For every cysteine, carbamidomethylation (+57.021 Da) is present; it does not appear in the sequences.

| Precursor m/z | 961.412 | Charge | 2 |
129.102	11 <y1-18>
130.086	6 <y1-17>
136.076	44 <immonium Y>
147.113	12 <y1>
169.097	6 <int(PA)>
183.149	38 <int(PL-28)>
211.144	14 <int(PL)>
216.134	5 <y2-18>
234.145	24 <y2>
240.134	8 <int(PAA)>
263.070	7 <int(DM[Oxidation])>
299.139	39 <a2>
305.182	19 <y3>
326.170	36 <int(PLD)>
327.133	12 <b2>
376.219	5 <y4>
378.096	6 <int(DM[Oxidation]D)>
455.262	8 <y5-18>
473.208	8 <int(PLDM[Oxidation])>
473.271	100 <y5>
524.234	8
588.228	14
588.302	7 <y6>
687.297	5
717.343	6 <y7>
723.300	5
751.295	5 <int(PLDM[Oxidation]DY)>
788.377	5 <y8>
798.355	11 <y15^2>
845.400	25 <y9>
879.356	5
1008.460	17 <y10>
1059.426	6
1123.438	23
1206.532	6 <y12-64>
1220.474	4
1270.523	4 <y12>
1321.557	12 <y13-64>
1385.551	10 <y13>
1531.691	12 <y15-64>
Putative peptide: YYPLDM[Oxidation]DYGAEDPAASK 0.99
Modified residues: oxidation on M6
Order taken from the database: P3-L4, M6-D7

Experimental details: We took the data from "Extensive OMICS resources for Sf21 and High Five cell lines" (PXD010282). The study's record names Spodoptera frugiperda and Trichoplusia ni. Sample details: strain: Sf21; material: cells; extract: tryptic peptides, high pH reversed-phase prefractionated; method: MaxQuant Andromeda peak list, HCD FTMS. Digestion was done with trypsin. These are deconvoluted peaks, so an ion of higher charge, the precursor included, can appear at its 1+ m/z.